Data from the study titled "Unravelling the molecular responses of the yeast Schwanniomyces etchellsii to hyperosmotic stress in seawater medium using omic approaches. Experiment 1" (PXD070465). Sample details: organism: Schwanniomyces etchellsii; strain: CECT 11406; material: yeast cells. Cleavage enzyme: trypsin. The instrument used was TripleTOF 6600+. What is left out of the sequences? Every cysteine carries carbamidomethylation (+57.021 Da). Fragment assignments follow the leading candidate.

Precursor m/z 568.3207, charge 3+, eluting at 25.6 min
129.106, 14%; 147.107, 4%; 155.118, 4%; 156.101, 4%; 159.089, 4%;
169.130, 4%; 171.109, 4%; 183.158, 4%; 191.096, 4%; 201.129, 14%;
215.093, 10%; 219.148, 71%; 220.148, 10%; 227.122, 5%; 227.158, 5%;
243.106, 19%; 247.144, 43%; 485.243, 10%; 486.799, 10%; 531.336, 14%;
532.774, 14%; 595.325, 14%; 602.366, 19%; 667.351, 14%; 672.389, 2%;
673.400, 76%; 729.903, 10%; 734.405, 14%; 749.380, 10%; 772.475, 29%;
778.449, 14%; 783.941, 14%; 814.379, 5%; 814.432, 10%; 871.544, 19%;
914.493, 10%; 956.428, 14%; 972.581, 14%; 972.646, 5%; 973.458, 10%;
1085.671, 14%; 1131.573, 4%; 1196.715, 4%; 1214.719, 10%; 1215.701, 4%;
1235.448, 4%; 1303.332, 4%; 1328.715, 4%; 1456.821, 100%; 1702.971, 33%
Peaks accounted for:
531.336  y4
602.366  y5 +A
673.400  y6 +A
772.475  y7 +V
871.544  y8 +V
972.581  y9 +T
486.799  y9²⁺
1085.671  y10 +L
1214.719  y11 +E
1456.821  y13 +NQ
778.449  y14²⁺ +V
247.144  b2 +FV
1196.715  y11-H2O
219.148  a2
1702.971  precursor
First choice: FVNQELTVVAADLRK
Confidence: 99%
Mass error: -0.6 ppm
Cleavages seen: 10 of 14
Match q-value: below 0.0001
Neutral mass: 1701.940 Da
Order taken from the database: N3-Q4, D12-K15